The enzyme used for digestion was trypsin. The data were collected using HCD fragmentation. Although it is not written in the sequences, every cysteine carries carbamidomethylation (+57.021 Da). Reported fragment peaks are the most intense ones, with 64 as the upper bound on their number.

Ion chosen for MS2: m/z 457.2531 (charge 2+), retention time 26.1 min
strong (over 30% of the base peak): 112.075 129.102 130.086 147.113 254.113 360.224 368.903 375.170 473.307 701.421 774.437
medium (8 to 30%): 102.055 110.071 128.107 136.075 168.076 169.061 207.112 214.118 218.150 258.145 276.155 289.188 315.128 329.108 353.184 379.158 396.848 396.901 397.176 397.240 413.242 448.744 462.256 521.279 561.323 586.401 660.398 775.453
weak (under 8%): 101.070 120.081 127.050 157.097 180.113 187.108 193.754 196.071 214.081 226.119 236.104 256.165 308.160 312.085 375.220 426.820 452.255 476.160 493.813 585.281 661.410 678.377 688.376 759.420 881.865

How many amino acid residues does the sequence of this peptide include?
The peptide is 8 residues long.

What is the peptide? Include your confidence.
(+42.01)-PNVVSVEK
ID confidence: secure

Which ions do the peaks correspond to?
m/z 102.055: imm. E
m/z 112.075: a1
m/z 129.102: y1-H2O
m/z 130.086: y1-NH3
m/z 147.113: y1
m/z 226.119: a2
m/z 236.104: b2-H2O
m/z 254.113: b2
m/z 258.145: y2-H2O
m/z 276.155: y2
m/z 353.184: b3
m/z 375.220: y3
m/z 448.744: p-NH3 2+
m/z 452.255: b4
m/z 462.256: y4
m/z 561.323: y5
m/z 660.398: y6
m/z 774.437: y7

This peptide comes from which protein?
Tyrosine-protein kinase JAK1 (JAK1, P23458), residues 329 to 336.

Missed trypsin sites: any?
None were missed.

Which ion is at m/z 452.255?
The ion at m/z 452.255 is b4, corresponding to the first 4 residues (PNVV), charge 1+.

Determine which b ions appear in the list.
b2, b3 and b4.